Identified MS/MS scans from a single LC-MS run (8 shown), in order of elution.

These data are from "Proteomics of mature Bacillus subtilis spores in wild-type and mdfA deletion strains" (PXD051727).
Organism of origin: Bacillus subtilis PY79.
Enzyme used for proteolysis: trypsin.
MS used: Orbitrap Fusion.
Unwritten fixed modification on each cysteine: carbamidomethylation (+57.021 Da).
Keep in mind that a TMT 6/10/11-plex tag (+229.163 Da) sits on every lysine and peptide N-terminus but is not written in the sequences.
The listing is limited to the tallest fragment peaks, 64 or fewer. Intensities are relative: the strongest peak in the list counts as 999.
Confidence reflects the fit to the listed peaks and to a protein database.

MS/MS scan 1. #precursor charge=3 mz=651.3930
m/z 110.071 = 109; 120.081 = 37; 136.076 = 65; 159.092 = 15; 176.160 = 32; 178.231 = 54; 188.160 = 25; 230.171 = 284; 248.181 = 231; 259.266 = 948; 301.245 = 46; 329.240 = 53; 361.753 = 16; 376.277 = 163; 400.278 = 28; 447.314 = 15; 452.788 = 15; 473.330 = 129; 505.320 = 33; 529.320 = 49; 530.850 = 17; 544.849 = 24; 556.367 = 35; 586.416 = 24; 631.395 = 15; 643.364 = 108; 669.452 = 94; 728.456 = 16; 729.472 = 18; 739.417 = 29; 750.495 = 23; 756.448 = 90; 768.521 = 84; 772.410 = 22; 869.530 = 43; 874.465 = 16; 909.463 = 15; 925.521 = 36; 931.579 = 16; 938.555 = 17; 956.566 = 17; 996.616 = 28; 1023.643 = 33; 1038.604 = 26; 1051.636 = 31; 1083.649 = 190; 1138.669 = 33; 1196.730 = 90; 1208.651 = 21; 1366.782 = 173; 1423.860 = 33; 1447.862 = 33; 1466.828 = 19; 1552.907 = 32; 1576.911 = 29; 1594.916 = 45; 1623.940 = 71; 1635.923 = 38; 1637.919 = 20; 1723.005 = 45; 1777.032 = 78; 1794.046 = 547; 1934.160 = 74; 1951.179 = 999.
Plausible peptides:
#1 KYPGFSIDIPK (prob. 90%)
Peak annotations:
m/z 110.071 = 109 <none>; 120.081 = 37 <imm F>; 136.076 = 65 <imm Y>; 159.092 = 15 <none>; 176.160 = 32 <none>; 178.231 = 54 <none>; 188.160 = 25 <none>; 230.171 = 284 <tag ion>; 248.181 = 231 <none>; 259.266 = 948 <none>; 301.245 = 46 <none>; 329.240 = 53 <none>; 361.753 = 16 <none>; 376.277 = 163 <y1>; 400.278 = 28 <none>; 447.314 = 15 <none>; 452.788 = 15 <b4++>; 473.330 = 129 <y2>; 505.320 = 33 <none>; 529.320 = 49 <none>; 530.850 = 17 <none>; 544.849 = 24 <none>; 556.367 = 35 <none>; 586.416 = 24 <y3>; 631.395 = 15 <none>; 643.364 = 108 <none>; 669.452 = 94 <none>; 728.456 = 16 <none>; 729.472 = 18 <none>; 739.417 = 29 <none>; 750.495 = 23 <b2>; 756.448 = 90 <none>; 768.521 = 84 <none>; 772.410 = 22 <none>; 869.530 = 43 <none>; 874.465 = 16 <none>; 909.463 = 15 <none>; 925.521 = 36 <none>; 931.579 = 16 <none>; 938.555 = 17 <none>; 956.566 = 17 <none>; 996.616 = 28 <none>; 1023.643 = 33 <a5>; 1038.604 = 26 <none>; 1051.636 = 31 <b5>; 1083.649 = 190 <none>; 1138.669 = 33 <b6>; 1196.730 = 90 <none>; 1208.651 = 21 <none>; 1366.782 = 173 <b8>; 1423.860 = 33 <none>; 1447.862 = 33 <none>; 1466.828 = 19 <none>; 1552.907 = 32 <none>; 1576.911 = 29 <b10>; 1594.916 = 45 <none>; 1623.940 = 71 <none>; 1635.923 = 38 <none>; 1637.919 = 20 <none>; 1723.005 = 45 <none>; 1777.032 = 78 <none>; 1794.046 = 547 <none>; 1934.160 = 74 <none>; 1951.179 = 999 <none>.

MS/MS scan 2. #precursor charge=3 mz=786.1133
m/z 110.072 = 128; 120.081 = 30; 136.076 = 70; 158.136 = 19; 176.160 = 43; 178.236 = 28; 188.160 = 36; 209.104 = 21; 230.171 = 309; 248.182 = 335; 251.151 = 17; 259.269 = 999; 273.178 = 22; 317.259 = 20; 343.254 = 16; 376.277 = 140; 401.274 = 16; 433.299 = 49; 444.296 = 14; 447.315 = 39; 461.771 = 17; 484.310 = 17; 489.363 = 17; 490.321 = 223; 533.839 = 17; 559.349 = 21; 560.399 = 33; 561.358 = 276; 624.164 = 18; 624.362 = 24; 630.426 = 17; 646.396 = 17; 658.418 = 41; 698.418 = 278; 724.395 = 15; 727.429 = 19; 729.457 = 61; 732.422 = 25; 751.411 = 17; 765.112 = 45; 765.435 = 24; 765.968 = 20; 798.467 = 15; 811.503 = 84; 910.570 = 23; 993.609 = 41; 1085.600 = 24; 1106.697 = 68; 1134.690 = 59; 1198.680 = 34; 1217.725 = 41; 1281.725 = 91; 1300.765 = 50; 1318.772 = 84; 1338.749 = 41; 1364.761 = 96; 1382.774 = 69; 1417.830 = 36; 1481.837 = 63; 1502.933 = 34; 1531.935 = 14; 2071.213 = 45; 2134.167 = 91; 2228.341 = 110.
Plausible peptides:
#1 M[Oxidation]GRPAVEVIM[Oxidation]TVLHAGGK (prob. 99%)
Peak annotations:
m/z 110.072 = 128 <imm H>; 120.081 = 30 <none>; 136.076 = 70 <none>; 158.136 = 19 <none>; 176.160 = 43 <none>; 178.236 = 28 <none>; 188.160 = 36 <none>; 209.104 = 21 <none>; 230.171 = 309 <tag ion>; 248.182 = 335 <none>; 251.151 = 17 <none>; 259.269 = 999 <none>; 273.178 = 22 <none>; 317.259 = 20 <none>; 343.254 = 16 <none>; 376.277 = 140 <y1>; 401.274 = 16 <none>; 433.299 = 49 <y2>; 444.296 = 14 <none>; 447.315 = 39 <none>; 461.771 = 17 <none>; 484.310 = 17 <none>; 489.363 = 17 <none>; 490.321 = 223 <y3>; 533.839 = 17 <none>; 559.349 = 21 <none>; 560.399 = 33 <none>; 561.358 = 276 <y4>; 624.164 = 18 <none>; 624.362 = 24 <none>; 630.426 = 17 <none>; 646.396 = 17 <none>; 658.418 = 41 <none>; 698.418 = 278 <y5>; 724.395 = 15 <none>; 727.429 = 19 <none>; 729.457 = 61 <none>; 732.422 = 25 <none>; 751.411 = 17 <none>; 765.112 = 45 <none>; 765.435 = 24 <none>; 765.968 = 20 <none>; 798.467 = 15 <none>; 811.503 = 84 <y6>; 910.570 = 23 <y7>; 993.609 = 41 <y8-H2O>; 1085.600 = 24 <b8>; 1106.697 = 68 <none>; 1134.690 = 59 <b9-CH4SO>; 1198.680 = 34 <b9>; 1217.725 = 41 <none>; 1281.725 = 91 <b10-CH4SO>; 1300.765 = 50 <none>; 1318.772 = 84 <none>; 1338.749 = 41 <none>; 1364.761 = 96 <none>; 1382.774 = 69 <b11-CH4SO>; 1417.830 = 36 <none>; 1481.837 = 63 <y12-H2O>; 1502.933 = 34 <none>; 1531.935 = 14 <none>; 2071.213 = 45 <none>; 2134.167 = 91 <none>; 2228.341 = 110 <none>.

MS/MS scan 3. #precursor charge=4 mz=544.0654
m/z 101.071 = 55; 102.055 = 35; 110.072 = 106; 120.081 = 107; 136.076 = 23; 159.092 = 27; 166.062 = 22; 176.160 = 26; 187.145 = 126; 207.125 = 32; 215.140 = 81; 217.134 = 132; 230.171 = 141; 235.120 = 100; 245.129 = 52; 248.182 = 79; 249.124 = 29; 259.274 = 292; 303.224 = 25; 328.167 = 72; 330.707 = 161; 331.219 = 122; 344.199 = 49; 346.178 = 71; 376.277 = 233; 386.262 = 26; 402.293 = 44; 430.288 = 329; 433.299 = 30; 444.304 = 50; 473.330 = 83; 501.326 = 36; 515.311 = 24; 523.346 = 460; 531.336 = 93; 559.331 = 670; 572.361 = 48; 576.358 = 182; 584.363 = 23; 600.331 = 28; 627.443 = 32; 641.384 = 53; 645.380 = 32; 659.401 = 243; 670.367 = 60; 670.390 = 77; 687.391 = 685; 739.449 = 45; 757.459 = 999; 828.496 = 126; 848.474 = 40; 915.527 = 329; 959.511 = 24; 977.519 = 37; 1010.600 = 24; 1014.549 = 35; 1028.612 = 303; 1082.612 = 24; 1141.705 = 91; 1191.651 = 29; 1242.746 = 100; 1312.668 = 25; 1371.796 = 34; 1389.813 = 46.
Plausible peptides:
#1 TVEQPFTILSAPHFK (prob. 99%)
Peak annotations:
m/z 101.071 = 55 <imm Q>; 102.055 = 35 <imm E>; 110.072 = 106 <imm H>; 120.081 = 107 <imm F>; 136.076 = 23 <none>; 159.092 = 27 <none>; 166.062 = 22 <none>; 176.160 = 26 <none>; 187.145 = 126 <internal-TI-CO>; 207.125 = 32 <internal-PH-CO>; 215.140 = 81 <internal-TI>; 217.134 = 132 <internal-PF-CO>; 230.171 = 141 <tag ion>; 235.120 = 100 <internal-PH>; 245.129 = 52 <internal-PF>; 248.182 = 79 <none>; 249.124 = 29 <internal-FT>; 259.274 = 292 <none>; 303.224 = 25 <a1>; 328.167 = 72 <internal-PFT-H2O>; 330.707 = 161 <y3++>; 331.219 = 122 <b1>; 344.199 = 49 <none>; 346.178 = 71 <internal-PFT>; 376.277 = 233 <y1>; 386.262 = 26 <none>; 402.293 = 44 <a2>; 430.288 = 329 <b2>; 433.299 = 30 <none>; 444.304 = 50 <none>; 473.330 = 83 <none>; 501.326 = 36 <none>; 515.311 = 24 <none>; 523.346 = 460 <y2>; 531.336 = 93 <a3>; 559.331 = 670 <b3>; 572.361 = 48 <none>; 576.358 = 182 <none>; 584.363 = 23 <none>; 600.331 = 28 <none>; 627.443 = 32 <none>; 641.384 = 53 <none>; 645.380 = 32 <none>; 659.401 = 243 <none>; 670.367 = 60 <b4-NH3>; 670.390 = 77 <none>; 687.391 = 685 <b4>; 739.449 = 45 <y4-H2O>; 757.459 = 999 <y4>; 828.496 = 126 <y5>; 848.474 = 40 <none>; 915.527 = 329 <y6>; 959.511 = 24 <none>; 977.519 = 37 <none>; 1010.600 = 24 <y7-H2O>; 1014.549 = 35 <b7-H2O>; 1028.612 = 303 <y7>; 1082.612 = 24 <none>; 1141.705 = 91 <y8>; 1191.651 = 29 <none>; 1242.746 = 100 <y9>; 1312.668 = 25 <none>; 1371.796 = 34 <y10-H2O>; 1389.813 = 46 <y10>.

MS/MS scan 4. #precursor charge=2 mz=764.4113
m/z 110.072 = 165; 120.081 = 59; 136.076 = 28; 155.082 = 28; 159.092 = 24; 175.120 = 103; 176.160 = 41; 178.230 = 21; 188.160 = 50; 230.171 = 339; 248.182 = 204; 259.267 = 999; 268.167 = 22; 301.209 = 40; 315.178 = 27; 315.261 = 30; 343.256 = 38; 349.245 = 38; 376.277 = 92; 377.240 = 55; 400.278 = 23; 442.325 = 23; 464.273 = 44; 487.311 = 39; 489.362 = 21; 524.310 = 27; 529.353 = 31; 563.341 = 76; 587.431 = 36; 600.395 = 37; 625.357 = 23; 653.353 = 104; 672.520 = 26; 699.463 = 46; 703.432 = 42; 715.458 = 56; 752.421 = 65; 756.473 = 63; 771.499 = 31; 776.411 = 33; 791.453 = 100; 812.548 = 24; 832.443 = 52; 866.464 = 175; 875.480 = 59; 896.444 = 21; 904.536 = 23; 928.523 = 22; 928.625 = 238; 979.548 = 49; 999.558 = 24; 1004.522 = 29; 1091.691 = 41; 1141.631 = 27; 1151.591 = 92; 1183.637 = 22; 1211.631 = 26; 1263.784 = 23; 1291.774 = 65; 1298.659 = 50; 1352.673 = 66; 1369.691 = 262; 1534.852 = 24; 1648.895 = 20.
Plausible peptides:
#1 FFEVNIMSGVR (prob. 99%)
Peak annotations:
m/z 110.072 = 165 <none>; 120.081 = 59 <imm F>; 136.076 = 28 <none>; 155.082 = 28 <none>; 159.092 = 24 <none>; 175.120 = 103 <y1>; 176.160 = 41 <none>; 178.230 = 21 <none>; 188.160 = 50 <none>; 230.171 = 339 <tag ion>; 248.182 = 204 <none>; 259.267 = 999 <none>; 268.167 = 22 <none>; 301.209 = 40 <none>; 315.178 = 27 <none>; 315.261 = 30 <none>; 343.256 = 38 <none>; 349.245 = 38 <a1>; 376.277 = 92 <none>; 377.240 = 55 <b1>; 400.278 = 23 <none>; 442.325 = 23 <none>; 464.273 = 44 <none>; 487.311 = 39 <none>; 489.362 = 21 <none>; 524.310 = 27 <b2>; 529.353 = 31 <none>; 563.341 = 76 <none>; 587.431 = 36 <none>; 600.395 = 37 <none>; 625.357 = 23 <a3>; 653.353 = 104 <b3>; 672.520 = 26 <none>; 699.463 = 46 <none>; 703.432 = 42 <none>; 715.458 = 56 <none>; 752.421 = 65 <b4>; 756.473 = 63 <none>; 771.499 = 31 <none>; 776.411 = 33 <y7>; 791.453 = 100 <none>; 812.548 = 24 <none>; 832.443 = 52 <none>; 866.464 = 175 <b5>; 875.480 = 59 <y8>; 896.444 = 21 <none>; 904.536 = 23 <none>; 928.523 = 22 <none>; 928.625 = 238 <none>; 979.548 = 49 <b6>; 999.558 = 24 <none>; 1004.522 = 29 <y9>; 1091.691 = 41 <none>; 1141.631 = 27 <none>; 1151.591 = 92 <y10>; 1183.637 = 22 <none>; 1211.631 = 26 <none>; 1263.784 = 23 <none>; 1291.774 = 65 <none>; 1298.659 = 50 <none>; 1352.673 = 66 <none>; 1369.691 = 262 <none>; 1534.852 = 24 <none>; 1648.895 = 20 <none>.

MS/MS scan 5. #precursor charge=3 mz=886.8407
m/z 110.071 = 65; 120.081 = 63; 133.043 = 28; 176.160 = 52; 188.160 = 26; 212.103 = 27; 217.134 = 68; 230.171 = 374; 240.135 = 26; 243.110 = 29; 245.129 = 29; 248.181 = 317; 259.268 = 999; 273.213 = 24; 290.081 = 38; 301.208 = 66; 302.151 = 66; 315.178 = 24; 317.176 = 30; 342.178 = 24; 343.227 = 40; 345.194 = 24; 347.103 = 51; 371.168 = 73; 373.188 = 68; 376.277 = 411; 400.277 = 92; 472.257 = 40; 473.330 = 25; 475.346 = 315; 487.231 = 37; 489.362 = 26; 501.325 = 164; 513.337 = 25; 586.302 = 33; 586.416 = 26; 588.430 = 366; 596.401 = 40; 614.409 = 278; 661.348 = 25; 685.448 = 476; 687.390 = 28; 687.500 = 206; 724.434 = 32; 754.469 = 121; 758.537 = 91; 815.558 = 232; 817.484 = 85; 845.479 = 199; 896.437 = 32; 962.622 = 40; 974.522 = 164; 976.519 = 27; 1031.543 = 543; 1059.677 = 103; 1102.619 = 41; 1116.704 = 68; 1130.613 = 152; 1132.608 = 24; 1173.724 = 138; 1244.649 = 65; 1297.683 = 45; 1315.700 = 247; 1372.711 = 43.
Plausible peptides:
#1 AVTLACEGVNAGIGGPFGAVIVK (prob. 99%)
Peak annotations:
m/z 110.071 = 65 <none>; 120.081 = 63 <imm F>; 133.043 = 28 <imm C(cam)>; 176.160 = 52 <none>; 188.160 = 26 <none>; 212.103 = 27 <internal-GGP>; 217.134 = 68 <internal-PF-CO>; 230.171 = 374 <tag ion>; 240.135 = 26 <none>; 243.110 = 29 <internal-NAG>; 245.129 = 29 <internal-PF>; 248.181 = 317 <none>; 259.268 = 999 <none>; 273.213 = 24 <a1>; 290.081 = 38 <internal-CE>; 301.208 = 66 <b1>; 302.151 = 66 <internal-GPF>; 315.178 = 24 <none>; 317.176 = 30 <none>; 342.178 = 24 <internal-GVNA>; 343.227 = 40 <none>; 345.194 = 24 <none>; 347.103 = 51 <internal-CEG>; 371.168 = 73 <none>; 373.188 = 68 <internal-PFGA>; 376.277 = 411 <y1>; 400.277 = 92 <b2>; 472.257 = 40 <internal-PFGAV>; 473.330 = 25 <a3>; 475.346 = 315 <y2>; 487.231 = 37 <none>; 489.362 = 26 <none>; 501.325 = 164 <b3>; 513.337 = 25 <none>; 586.302 = 33 <none>; 586.416 = 26 <a4>; 588.430 = 366 <y3>; 596.401 = 40 <b4-H2O>; 614.409 = 278 <b4>; 661.348 = 25 <none>; 685.448 = 476 <b5>; 687.390 = 28 <none>; 687.500 = 206 <y4>; 724.434 = 32 <none>; 754.469 = 121 <none>; 758.537 = 91 <y5>; 815.558 = 232 <y6>; 817.484 = 85 <a6>; 845.479 = 199 <b6>; 896.437 = 32 <none>; 962.622 = 40 <y7>; 974.522 = 164 <b7>; 976.519 = 27 <none>; 1031.543 = 543 <b8>; 1059.677 = 103 <y8>; 1102.619 = 41 <a9>; 1116.704 = 68 <y9>; 1130.613 = 152 <b9>; 1132.608 = 24 <none>; 1173.724 = 138 <y10>; 1244.649 = 65 <b10>; 1297.683 = 45 <b11-H2O>; 1315.700 = 247 <b11>; 1372.711 = 43 <b12>.

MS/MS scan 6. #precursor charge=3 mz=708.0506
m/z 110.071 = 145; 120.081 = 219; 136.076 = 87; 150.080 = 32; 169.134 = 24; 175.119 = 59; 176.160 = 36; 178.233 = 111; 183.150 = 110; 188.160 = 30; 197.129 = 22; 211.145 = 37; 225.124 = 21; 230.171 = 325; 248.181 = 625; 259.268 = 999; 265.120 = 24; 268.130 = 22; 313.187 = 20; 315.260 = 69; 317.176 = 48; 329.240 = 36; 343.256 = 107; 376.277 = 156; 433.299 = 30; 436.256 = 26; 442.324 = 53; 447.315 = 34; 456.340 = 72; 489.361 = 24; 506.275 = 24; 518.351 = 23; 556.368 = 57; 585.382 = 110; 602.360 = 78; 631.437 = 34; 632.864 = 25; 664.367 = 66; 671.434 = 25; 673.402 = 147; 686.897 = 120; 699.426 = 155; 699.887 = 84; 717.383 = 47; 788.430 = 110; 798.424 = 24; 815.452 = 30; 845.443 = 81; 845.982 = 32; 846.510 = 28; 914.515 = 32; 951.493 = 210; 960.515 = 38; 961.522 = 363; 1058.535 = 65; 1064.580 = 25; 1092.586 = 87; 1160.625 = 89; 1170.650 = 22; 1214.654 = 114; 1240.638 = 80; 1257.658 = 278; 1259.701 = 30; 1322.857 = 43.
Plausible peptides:
#1 ILENFDPIYDATVVQR (prob. 99%)
Peak annotations:
m/z 110.071 = 145 <none>; 120.081 = 219 <imm F>; 136.076 = 87 <imm Y>; 150.080 = 32 <none>; 169.134 = 24 <none>; 175.119 = 59 <y1>; 176.160 = 36 <none>; 178.233 = 111 <none>; 183.150 = 110 <none>; 188.160 = 30 <none>; 197.129 = 22 <none>; 211.145 = 37 <none>; 225.124 = 21 <none>; 230.171 = 325 <tag ion>; 248.181 = 625 <none>; 259.268 = 999 <none>; 265.120 = 24 <none>; 268.130 = 22 <none>; 313.187 = 20 <none>; 315.260 = 69 <a1>; 317.176 = 48 <none>; 329.240 = 36 <none>; 343.256 = 107 <b1>; 376.277 = 156 <none>; 433.299 = 30 <none>; 436.256 = 26 <none>; 442.324 = 53 <none>; 447.315 = 34 <none>; 456.340 = 72 <b2>; 489.361 = 24 <none>; 506.275 = 24 <none>; 518.351 = 23 <none>; 556.368 = 57 <none>; 585.382 = 110 <b3>; 602.360 = 78 <y5>; 631.437 = 34 <none>; 632.864 = 25 <none>; 664.367 = 66 <none>; 671.434 = 25 <a4>; 673.402 = 147 <y6>; 686.897 = 120 <none>; 699.426 = 155 <b4>; 699.887 = 84 <none>; 717.383 = 47 <none>; 788.430 = 110 <y7>; 798.424 = 24 <none>; 815.452 = 30 <none>; 845.443 = 81 <none>; 845.982 = 32 <none>; 846.510 = 28 <none>; 914.515 = 32 <none>; 951.493 = 210 <y8>; 960.515 = 38 <none>; 961.522 = 363 <b6>; 1058.535 = 65 <none>; 1064.580 = 25 <y9>; 1092.586 = 87 <none>; 1160.625 = 89 <none>; 1170.650 = 22 <none>; 1214.654 = 114 <none>; 1240.638 = 80 <none>; 1257.658 = 278 <none>; 1259.701 = 30 <none>; 1322.857 = 43 <none>.

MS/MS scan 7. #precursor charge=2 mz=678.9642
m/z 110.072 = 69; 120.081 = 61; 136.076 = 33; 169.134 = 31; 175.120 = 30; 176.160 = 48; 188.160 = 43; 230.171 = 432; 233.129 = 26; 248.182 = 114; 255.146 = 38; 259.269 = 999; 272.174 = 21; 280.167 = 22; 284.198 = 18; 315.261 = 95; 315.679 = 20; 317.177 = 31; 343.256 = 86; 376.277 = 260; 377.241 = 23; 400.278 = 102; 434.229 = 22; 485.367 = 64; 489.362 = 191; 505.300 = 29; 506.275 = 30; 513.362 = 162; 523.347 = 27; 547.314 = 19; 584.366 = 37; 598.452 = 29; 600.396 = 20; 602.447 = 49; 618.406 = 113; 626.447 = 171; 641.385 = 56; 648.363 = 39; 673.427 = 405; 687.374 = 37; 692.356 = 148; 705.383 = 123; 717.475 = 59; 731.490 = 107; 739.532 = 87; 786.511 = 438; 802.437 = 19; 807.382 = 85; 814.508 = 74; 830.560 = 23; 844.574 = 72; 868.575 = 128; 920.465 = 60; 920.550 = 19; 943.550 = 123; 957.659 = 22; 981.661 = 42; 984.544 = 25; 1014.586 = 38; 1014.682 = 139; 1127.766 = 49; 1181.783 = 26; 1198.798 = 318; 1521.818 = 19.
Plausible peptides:
#1 IGLLIELK (prob. 99%)
Peak annotations:
m/z 110.072 = 69 <none>; 120.081 = 61 <none>; 136.076 = 33 <none>; 169.134 = 31 <none>; 175.120 = 30 <none>; 176.160 = 48 <none>; 188.160 = 43 <none>; 230.171 = 432 <tag ion>; 233.129 = 26 <none>; 248.182 = 114 <none>; 255.146 = 38 <none>; 259.269 = 999 <none>; 272.174 = 21 <none>; 280.167 = 22 <none>; 284.198 = 18 <internal-GLL>; 315.261 = 95 <a1>; 315.679 = 20 <none>; 317.177 = 31 <none>; 343.256 = 86 <b1>; 376.277 = 260 <y1>; 377.241 = 23 <none>; 400.278 = 102 <b2>; 434.229 = 22 <none>; 485.367 = 64 <a3>; 489.362 = 191 <y2>; 505.300 = 29 <none>; 506.275 = 30 <none>; 513.362 = 162 <b3>; 523.347 = 27 <none>; 547.314 = 19 <none>; 584.366 = 37 <none>; 598.452 = 29 <a4>; 600.396 = 20 <y3-H2O>; 602.447 = 49 <none>; 618.406 = 113 <y3>; 626.447 = 171 <b4>; 641.385 = 56 <none>; 648.363 = 39 <none>; 673.427 = 405 <none>; 687.374 = 37 <none>; 692.356 = 148 <none>; 705.383 = 123 <none>; 717.475 = 59 <none>; 731.490 = 107 <y4>; 739.532 = 87 <b5>; 786.511 = 438 <none>; 802.437 = 19 <none>; 807.382 = 85 <none>; 814.508 = 74 <none>; 830.560 = 23 <none>; 844.574 = 72 <y5>; 868.575 = 128 <b6>; 920.465 = 60 <none>; 920.550 = 19 <none>; 943.550 = 123 <none>; 957.659 = 22 <y6>; 981.661 = 42 <b7>; 984.544 = 25 <none>; 1014.586 = 38 <none>; 1014.682 = 139 <y7>; 1127.766 = 49 <none>; 1181.783 = 26 <none>; 1198.798 = 318 <none>; 1521.818 = 19 <none>.

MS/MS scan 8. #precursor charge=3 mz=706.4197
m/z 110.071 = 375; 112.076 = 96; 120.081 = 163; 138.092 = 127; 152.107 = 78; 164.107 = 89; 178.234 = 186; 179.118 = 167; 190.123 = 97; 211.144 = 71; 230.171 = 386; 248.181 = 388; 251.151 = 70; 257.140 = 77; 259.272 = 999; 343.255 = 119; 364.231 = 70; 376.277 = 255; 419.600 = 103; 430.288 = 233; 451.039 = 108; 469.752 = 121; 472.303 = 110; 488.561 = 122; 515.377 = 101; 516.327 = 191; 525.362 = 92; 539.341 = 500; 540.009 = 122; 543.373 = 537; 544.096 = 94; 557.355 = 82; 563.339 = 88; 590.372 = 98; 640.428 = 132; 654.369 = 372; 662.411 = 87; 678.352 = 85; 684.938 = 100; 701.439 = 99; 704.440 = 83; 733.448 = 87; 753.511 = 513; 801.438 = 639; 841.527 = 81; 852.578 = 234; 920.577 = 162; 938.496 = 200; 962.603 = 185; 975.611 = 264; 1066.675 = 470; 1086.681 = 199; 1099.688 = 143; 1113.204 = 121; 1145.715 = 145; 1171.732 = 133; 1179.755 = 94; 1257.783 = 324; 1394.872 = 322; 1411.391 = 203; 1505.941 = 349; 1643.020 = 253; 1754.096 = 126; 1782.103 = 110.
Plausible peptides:
#1 ISIPLVVDIHFDYK (prob. 99%)
Peak annotations:
m/z 110.071 = 375 <imm H>; 112.076 = 96 <none>; 120.081 = 163 <imm F>; 138.092 = 127 <none>; 152.107 = 78 <none>; 164.107 = 89 <none>; 178.234 = 186 <none>; 179.118 = 167 <none>; 190.123 = 97 <none>; 211.144 = 71 <internal-IP>; 230.171 = 386 <tag ion>; 248.181 = 388 <none>; 251.151 = 70 <internal-IH>; 257.140 = 77 <none>; 259.272 = 999 <none>; 343.255 = 119 <b1>; 364.231 = 70 <none>; 376.277 = 255 <y1>; 419.600 = 103 <none>; 430.288 = 233 <b2>; 451.039 = 108 <none>; 469.752 = 121 <y5++>; 472.303 = 110 <none>; 488.561 = 122 <none>; 515.377 = 101 <a3>; 516.327 = 191 <none>; 525.362 = 92 <b3-H2O>; 539.341 = 500 <y2>; 540.009 = 122 <none>; 543.373 = 537 <b3>; 544.096 = 94 <none>; 557.355 = 82 <none>; 563.339 = 88 <none>; 590.372 = 98 <none>; 640.428 = 132 <b4>; 654.369 = 372 <y3>; 662.411 = 87 <none>; 678.352 = 85 <none>; 684.938 = 100 <none>; 701.439 = 99 <none>; 704.440 = 83 <none>; 733.448 = 87 <none>; 753.511 = 513 <b5>; 801.438 = 639 <y4>; 841.527 = 81 <none>; 852.578 = 234 <b6>; 920.577 = 162 <none>; 938.496 = 200 <y5>; 962.603 = 185 <none>; 975.611 = 264 <none>; 1066.675 = 470 <b8>; 1086.681 = 199 <none>; 1099.688 = 143 <none>; 1113.204 = 121 <none>; 1145.715 = 145 <none>; 1171.732 = 133 <none>; 1179.755 = 94 <b9>; 1257.783 = 324 <none>; 1394.872 = 322 <none>; 1411.391 = 203 <none>; 1505.941 = 349 <none>; 1643.020 = 253 <none>; 1754.096 = 126 <none>; 1782.103 = 110 <none>.